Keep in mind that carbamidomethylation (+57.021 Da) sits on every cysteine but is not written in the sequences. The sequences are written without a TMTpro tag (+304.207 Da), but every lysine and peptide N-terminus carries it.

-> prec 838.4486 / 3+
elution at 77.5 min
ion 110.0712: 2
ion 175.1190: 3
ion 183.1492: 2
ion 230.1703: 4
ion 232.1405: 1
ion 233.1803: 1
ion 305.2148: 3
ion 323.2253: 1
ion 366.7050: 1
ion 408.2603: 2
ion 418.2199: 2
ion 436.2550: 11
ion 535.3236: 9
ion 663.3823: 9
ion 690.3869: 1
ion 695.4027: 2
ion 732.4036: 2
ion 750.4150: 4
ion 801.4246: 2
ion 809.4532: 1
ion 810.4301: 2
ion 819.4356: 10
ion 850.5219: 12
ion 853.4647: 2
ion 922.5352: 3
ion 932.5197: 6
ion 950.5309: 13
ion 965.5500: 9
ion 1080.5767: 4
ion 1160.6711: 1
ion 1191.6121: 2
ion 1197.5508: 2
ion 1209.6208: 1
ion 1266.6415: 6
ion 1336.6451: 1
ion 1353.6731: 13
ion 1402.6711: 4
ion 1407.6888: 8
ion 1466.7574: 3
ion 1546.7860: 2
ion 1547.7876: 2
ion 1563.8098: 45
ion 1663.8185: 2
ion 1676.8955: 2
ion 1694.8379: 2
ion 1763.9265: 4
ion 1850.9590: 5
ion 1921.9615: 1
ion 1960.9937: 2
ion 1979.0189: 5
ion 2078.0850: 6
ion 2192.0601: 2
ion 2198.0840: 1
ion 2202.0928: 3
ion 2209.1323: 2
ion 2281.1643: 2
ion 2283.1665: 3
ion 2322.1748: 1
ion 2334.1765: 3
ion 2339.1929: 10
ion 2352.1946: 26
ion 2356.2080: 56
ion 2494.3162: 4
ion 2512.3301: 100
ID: MVQSSLPISGEDDKWGR (confidence 0.99)
Molecular formula: C97[13C]14H179N25[15N]4O34S
Calculated monoisotopic mass: 2512.3241 Da
Precursor mass error: -0.1 ppm
Bond coverage: 16 of 16
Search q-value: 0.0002
Protein: Coiled coil domain containing 88A (Ccdc88a, A0ABK0LW68)
Location: 1016-1032
Observed mass: 2512.324 Da
Matched peaks: y1 at 175.1190; y2 at 232.1405; whole tag at 305.2148; a1 at 408.2603; y3 at 418.2199; b1 at 436.2550; b2 at 535.3236; b3 at 663.3823; b4-H2O at 732.4036; b4 at 750.4150; b5-H2O at 819.4356; y4 at 850.5219; a6 at 922.5352; b6-H2O at 932.5197; b6 at 950.5309; y5 at 965.5500; y6 at 1080.5767; b8 at 1160.6711; y7-H2O at 1191.6121; y7 at 1209.6208; y8 at 1266.6415; y9-NH3 at 1336.6451; y9 at 1353.6731; y10 at 1466.7574; y11-NH3 at 1546.7860; y11-NH3+i at 1547.7876; y11 at 1563.8098; b13 at 1663.8185; y12 at 1676.8955; y13 at 1763.9265; y14 at 1850.9590; y15-H2O at 1960.9937; y15 at 1979.0189; y16 at 2078.0850

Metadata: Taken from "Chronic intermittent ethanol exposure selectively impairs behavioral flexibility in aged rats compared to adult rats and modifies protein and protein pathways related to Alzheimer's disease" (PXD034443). The specimen is from Rattus norvegicus. Experimental condition: material: hippocampus; time: young adult (8 weeks old at start); tmt mix: ethanol gavage and water gavage rats; fraction: 5. Proteolysis: trypsin. Instrument: Q Exactive HF.